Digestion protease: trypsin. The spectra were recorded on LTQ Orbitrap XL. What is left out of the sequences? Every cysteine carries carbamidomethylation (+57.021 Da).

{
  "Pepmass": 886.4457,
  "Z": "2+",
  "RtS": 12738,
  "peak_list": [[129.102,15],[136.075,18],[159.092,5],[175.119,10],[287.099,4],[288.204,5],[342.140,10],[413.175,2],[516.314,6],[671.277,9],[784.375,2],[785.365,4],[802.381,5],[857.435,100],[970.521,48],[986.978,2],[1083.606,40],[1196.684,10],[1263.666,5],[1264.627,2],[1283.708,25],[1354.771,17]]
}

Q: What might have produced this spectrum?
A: DGGGMASLLLPEDVEIR (confidence 99%)

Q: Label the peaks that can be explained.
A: 175.12 y1; 287.10 b4; 288.20 y2; 516.31 y4; 671.28 b8-H2O; 784.38 b9-H2O; 802.38 b9; 857.44 y7; 970.52 y8; 1083.61 y9; 1196.68 y10; 1283.71 y11; 1354.77 y12